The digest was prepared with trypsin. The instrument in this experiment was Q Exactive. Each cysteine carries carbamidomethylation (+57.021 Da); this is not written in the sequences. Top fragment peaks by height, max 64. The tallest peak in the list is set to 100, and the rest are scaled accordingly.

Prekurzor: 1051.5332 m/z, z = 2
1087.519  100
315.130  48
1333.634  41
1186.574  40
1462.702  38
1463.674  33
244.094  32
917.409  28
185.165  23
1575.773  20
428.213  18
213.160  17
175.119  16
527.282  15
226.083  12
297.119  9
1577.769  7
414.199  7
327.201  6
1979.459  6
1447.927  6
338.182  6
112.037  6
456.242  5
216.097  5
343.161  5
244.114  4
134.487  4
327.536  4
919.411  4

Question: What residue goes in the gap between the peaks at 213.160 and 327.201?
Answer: Gap of 114.041 observed, consistent with residue mass 114.043 for asparagine (N).

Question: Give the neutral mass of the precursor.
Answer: The m/z less the proton mass (1.00728), all multiplied by 2, is 2101.052 Da.

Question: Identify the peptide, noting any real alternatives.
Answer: {"LVNEAIEFVGLTNYSNYR": 0.99}

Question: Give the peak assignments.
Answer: y1 175.119; a2 185.165; b2 213.160; int(TN) 216.097; int(NE-18) 226.083; int(NE) 244.094; int(NEA-18) 297.119; int(NEA) 315.130; b3 327.201; y2 338.182; int(VNE) 343.161; int(VNEA) 414.199; int(NEAI) 428.213; b4 456.242; b5 527.282; y7 917.409; y9 1087.519; y10 1186.574; y11 1333.634; y12 1462.702; y13 1575.773

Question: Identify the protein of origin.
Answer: ABC transporter ATP-binding protein (TPE_0790, S6A364, Treponema pedis), residues 113 to 130.

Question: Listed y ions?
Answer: y1, y2, y7, y9, y10, y11, y12 and y13.